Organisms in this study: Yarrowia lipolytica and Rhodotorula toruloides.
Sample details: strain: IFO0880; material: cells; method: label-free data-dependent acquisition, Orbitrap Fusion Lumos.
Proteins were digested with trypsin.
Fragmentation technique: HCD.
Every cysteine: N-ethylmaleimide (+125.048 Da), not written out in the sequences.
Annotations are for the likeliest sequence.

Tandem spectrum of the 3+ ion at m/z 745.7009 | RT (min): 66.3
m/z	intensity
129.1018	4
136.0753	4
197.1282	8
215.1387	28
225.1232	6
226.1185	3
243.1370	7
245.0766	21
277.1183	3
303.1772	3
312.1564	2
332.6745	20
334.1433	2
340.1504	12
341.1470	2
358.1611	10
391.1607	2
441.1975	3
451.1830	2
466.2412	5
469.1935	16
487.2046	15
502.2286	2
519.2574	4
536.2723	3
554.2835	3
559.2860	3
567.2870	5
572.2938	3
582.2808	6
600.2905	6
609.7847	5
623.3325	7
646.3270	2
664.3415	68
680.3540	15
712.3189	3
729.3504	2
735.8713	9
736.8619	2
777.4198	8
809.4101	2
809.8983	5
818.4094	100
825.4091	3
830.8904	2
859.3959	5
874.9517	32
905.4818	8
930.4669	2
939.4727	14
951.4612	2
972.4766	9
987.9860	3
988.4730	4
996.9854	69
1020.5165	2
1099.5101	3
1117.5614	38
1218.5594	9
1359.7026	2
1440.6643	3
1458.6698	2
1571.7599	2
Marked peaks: y3 303.1772 | y4 466.2412 | y5 567.2870 | y6 664.3415 | y6^2 332.6745 | y7 777.4198 | y8 905.4818 | y9 1020.5165 | y10 1117.5614 | y10^2 559.2860 | y11^2 623.3325 | y12 1359.7026 | y12^2 680.3540 | y14^2 818.4094 | y15^2 874.9517 | y16^2 939.4727 | y17^2 996.9854 | b2 243.1370 | b3 358.1611 | b4 487.2046 | b5 600.2905 | b12 1458.6698 | b13 1571.7599 | y6-18 646.3270 | y13-18^2 735.8713 | y14-18^2 809.4101 | y14-17^2 809.8983 | y16-18^2 930.4669 | y17-18^2 987.9860 | y17-17^2 988.4730 | b2-18 225.1232 | b3-18 340.1504 | b4-18 469.1935 | b5-18 582.2808 | b6-18 729.3504 | b12-18 1440.6643 | a2 215.1387 | a5 572.2938 | internal DE 245.0766 | internal FE 277.1183 | internal PDQ 341.1470 | internal FEN 391.1607 | internal FENK 519.2574 | imm. Y 136.0753
Best hit: EIDEIFENKPDQLPTYGRA
Assignment confidence: 99%
Lower-ranked matches: none found
PTMs: none
Chemical formula: C99H151N25O34
Mass error: -2.1 ppm
Matched intensity: 89%
Cleavages seen: 14 of 18